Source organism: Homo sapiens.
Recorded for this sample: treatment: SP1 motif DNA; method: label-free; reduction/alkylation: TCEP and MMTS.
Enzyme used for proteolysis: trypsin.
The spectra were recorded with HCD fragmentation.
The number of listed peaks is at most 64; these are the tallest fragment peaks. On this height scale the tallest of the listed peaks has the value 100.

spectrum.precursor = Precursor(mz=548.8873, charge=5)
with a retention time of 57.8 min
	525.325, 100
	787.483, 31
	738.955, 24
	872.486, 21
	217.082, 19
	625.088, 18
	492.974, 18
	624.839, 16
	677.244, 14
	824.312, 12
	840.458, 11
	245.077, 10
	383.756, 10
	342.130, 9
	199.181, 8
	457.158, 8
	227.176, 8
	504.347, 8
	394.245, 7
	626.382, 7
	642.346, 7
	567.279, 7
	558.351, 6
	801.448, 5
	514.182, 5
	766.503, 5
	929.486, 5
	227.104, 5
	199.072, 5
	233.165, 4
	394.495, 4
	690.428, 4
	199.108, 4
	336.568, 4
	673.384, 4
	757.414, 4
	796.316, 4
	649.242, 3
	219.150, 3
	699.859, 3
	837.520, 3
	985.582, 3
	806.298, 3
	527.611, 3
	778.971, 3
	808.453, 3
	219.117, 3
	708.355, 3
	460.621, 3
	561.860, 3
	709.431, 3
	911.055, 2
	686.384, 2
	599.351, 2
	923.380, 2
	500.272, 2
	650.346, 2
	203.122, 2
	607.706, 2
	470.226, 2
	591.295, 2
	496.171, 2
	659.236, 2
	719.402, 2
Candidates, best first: {"DEPEDDGYFVPPKEDIKPLKRPR": "almost certain"}
Precursor mass error: +4.9 ppm
Matched intensity: 61%
Bonds covered: 11 of 22
Species: Homo sapiens
Stretches of unproven order: D1-E2, D5-F9, I16-K17, P18-R23
Identified fragments: y6 at 766.503; y6^2 at 383.756; y8^2 at 504.347; y8^3 at 336.568; y9^2 at 561.860; y10^2 at 626.382; y11^2 at 690.428; y11^3 at 460.621; y12^2 at 738.955; y12^3 at 492.974; y13^2 at 787.483; y13^3 at 525.325; y14^3 at 558.351; y19^3 at 757.414; b2 at 245.077; b3 at 342.130; y13-NH3^2 at 778.971; a2 at 217.082; int. EP-CO at 199.108; int. EP at 227.104; int. PEDD at 457.158; int. PKED at 470.226; int. PEDDG at 514.182; int. PPKED at 567.279; int. PEDDGY at 677.244